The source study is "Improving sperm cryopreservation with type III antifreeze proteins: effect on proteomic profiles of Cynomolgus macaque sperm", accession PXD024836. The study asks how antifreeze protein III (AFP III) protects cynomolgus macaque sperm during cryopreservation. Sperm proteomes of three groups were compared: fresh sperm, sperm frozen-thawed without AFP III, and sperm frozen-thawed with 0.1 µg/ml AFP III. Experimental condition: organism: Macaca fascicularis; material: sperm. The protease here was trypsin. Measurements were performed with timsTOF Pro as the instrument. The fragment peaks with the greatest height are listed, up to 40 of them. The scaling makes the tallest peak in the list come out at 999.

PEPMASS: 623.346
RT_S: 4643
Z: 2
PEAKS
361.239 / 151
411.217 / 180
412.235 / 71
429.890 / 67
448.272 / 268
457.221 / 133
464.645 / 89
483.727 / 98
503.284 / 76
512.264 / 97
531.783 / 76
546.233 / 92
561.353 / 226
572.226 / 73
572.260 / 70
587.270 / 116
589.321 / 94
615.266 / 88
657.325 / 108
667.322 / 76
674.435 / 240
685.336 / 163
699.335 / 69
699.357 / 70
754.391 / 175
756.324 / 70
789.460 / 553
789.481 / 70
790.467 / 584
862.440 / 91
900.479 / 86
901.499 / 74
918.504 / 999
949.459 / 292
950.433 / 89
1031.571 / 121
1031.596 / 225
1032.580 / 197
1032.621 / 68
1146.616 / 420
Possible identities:
#1 VDIEDLLSTLK	0.99
Theoretical neutral mass: 1244.6864 Da; Matched intensity: 46%; Precursor neutral mass: 1244.677 Da
Peak annotations: 918.50 (y8), 1146.62 (y10), 448.27 (y4), 674.44 (y6), 561.35 (y5), 1031.60 (y9), 685.34 (b6), 361.24 (y3), 457.22 (b4), 900.48 (y8-18), 667.32 (b6-18), 901.50 (y8-17), 572.26 (b5), 789.48 (y7)